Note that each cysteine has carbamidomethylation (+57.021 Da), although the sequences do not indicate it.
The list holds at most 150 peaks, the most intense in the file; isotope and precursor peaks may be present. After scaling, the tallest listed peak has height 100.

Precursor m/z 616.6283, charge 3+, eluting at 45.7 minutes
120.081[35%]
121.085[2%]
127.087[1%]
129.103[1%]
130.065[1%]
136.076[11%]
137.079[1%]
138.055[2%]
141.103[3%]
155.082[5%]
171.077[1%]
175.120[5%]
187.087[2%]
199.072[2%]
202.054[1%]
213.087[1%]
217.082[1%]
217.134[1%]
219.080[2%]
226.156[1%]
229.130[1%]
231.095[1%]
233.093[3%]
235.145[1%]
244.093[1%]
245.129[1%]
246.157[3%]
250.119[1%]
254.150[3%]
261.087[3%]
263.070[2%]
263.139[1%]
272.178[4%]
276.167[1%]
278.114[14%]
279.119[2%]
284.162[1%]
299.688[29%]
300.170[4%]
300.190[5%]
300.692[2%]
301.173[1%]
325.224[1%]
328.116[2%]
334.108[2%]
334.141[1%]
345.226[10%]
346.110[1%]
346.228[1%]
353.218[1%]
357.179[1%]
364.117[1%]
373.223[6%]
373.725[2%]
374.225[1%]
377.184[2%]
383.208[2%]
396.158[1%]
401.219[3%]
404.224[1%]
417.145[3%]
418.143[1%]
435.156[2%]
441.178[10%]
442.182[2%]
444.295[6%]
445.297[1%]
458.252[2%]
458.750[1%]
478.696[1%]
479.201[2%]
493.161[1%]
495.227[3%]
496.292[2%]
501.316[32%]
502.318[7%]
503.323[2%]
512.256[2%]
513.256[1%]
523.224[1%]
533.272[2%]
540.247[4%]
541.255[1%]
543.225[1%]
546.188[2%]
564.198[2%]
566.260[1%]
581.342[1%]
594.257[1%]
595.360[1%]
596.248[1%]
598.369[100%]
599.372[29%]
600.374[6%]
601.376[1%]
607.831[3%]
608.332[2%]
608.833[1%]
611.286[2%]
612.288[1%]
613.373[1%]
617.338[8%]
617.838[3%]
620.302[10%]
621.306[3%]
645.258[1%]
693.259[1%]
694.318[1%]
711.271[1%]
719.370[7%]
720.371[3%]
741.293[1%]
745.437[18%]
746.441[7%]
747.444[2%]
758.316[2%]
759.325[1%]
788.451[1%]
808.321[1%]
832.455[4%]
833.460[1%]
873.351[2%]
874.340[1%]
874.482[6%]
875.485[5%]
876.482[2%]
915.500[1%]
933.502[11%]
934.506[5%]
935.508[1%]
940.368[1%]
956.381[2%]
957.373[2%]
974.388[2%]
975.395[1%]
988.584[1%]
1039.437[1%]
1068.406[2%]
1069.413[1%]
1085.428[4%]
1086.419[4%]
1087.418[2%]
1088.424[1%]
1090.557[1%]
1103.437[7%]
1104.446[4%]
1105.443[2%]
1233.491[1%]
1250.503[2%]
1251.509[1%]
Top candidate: YNYVAM[Oxidation]DTEFPGVVAR, 99%
Theoretical neutral mass: 1846.8560 Da | Error: +3.8 ppm | Share of listed intensity explained: 77% | Protein: CCR4-NOT transcription complex subunit 7 (CNOT7, Q9UIV1) | Organism: Homo sapiens | Observed mass: 1846.863 Da | Residues the ladder does not order: Y1-N2
Annotated peaks: [(120.081, "imm F"), (121.085, "imm F 13C"), (127.087, "internal PG-CO"), (136.076, "imm Y"), (137.079, "imm Y 13C"), (155.082, "internal PG"), (175.120, "y1+"), (199.072, "internal DT-H2O"), (217.082, "internal DT"), (217.134, "internal FP-CO"), (219.080, "internal AM[Oxidation]"), (229.130, "y2-NH3+"), (235.145, "internal YV-CO"), (245.129, "internal FP"), (246.157, "y2+"), (250.119, "a2+"), (254.150, "internal PGV"), (261.087, "b2-NH3+"), (263.070, "internal M[Oxidation]D"), (263.139, "internal YV"), (278.114, "b2+"), (279.119, "b2+ 13C"), (299.688, "y6++"), (300.190, "y6++ 13C"), (300.692, "y6++ 13C2"), (334.108, "internal AM[Oxidation]D"), (345.226, "y3+"), (346.110, "internal M[Oxidation]DT-H2O"), (346.228, "y3+ 13C"), (353.218, "internal PGVV"), (364.117, "internal M[Oxidation]DT"), (373.223, "y7++"), (373.725, "y7++ 13C"), (374.225, "y7++ 13C2"), (377.184, "internal NYV"), (401.219, "internal FPGV"), (435.156, "internal AM[Oxidation]DT"), (441.178, "b3+"), (442.182, "b3+ 13C"), (444.295, "y4+"), (445.297, "y4+ 13C"), (493.161, "internal M[Oxidation]DTE"), (501.316, "y5+"), (502.318, "y5+ 13C"), (503.323, "y5+ 13C2"), (512.256, "a4+"), (513.256, "a4+ 13C"), (523.224, "b4-NH3+"), (540.247, "b4+"), (541.255, "b4+ 13C"), (581.342, "y6-NH3+"), (594.257, "b5-NH3+"), (598.369, "y6+"), (599.372, "y6+ 13C"), (600.374, "y6+ 13C2"), (601.376, "y6+ 13C3"), (611.286, "b5+"), (612.288, "b5+ 13C"), (694.318, "b6-CH4SO+"), (741.293, "b6-NH3+"), (745.437, "y7+"), (746.441, "y7+ 13C"), (747.444, "y7+ 13C2"), (758.316, "b6+"), (759.325, "b6+ 13C"), (873.351, "b7+"), (874.482, "y8+"), (875.485, "y8+ 13C"), (876.482, "y8+ 13C2"), (956.381, "b8-H2O+"), (957.373, "b8-NH3+"), (974.388, "b8+"), (975.395, "b8+ 13C"), (1039.437, "b9-CH4SO+"), (1085.428, "b9-H2O+"), (1086.419, "b9-NH3+"), (1087.418, "b9-NH3+ 13C"), (1088.424, "b9-NH3+ 13C2"), (1090.557, "y10+"), (1103.437, "b9+"), (1104.446, "b9+ 13C"), (1105.443, "b9+ 13C2"), (1233.491, "b10-NH3+"), (1250.503, "b10+"), (1251.509, "b10+ 13C")]

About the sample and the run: Species: Homo sapiens. The sample was digested using trypsin. Fragmentation technique: HCD.